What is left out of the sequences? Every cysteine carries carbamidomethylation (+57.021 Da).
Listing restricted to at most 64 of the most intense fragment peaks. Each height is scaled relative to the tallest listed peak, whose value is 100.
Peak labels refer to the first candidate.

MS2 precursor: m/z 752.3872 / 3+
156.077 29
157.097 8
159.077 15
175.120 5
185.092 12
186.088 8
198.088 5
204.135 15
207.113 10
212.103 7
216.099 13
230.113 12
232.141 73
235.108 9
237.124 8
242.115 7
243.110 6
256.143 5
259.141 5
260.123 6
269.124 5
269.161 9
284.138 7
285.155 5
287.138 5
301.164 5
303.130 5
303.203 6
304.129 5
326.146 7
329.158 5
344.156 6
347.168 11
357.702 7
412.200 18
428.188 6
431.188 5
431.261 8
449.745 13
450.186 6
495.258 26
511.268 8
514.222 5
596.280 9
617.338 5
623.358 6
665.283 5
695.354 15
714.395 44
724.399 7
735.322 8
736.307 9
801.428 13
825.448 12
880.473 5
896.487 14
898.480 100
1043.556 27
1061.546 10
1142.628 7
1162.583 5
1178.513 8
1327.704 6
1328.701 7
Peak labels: {"156.077": "y(1) +H", "269.161": "y(2) +I", "495.258": "y(4) +PE", "623.358": "y(5) +K", "724.399": "y(6) +T", "825.448": "y(7) +T", "896.487": "y(8) +A", "1043.556": "y(9) +F", "1142.628": "y(10) +V", "1327.704": "y(12) +NA", "159.077": "b(2) +SA", "260.123": "b(3) +T", "242.115": "b(3)-H2O", "269.124": "int TQG-H2O", "285.155": "int NAV", "287.138": "int TQG", "428.188": "int QGNQ", "1328.701": "y(12) 13C"}
Sequence: SATQGNQQINAVFATTKPEIH, very high, 99%
Theoretical neutral mass: 2254.1342 Da
Precursor mass error: +2.5 ppm
Bond coverage: 12 of 20
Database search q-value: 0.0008
Residues the ladder does not order: S1-A2, Q4-I9, N10-A11, P18-E19

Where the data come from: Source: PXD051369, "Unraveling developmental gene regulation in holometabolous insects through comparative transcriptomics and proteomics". Derived from Bombyx mori. Conditions of this sample: material: whole animal; time: egg, freshly laid (white); stage: egg. Digestion of the proteins employed trypsin. Peptides were fragmented with HCD and the spectra were recorded on Orbitrap Exploris 480.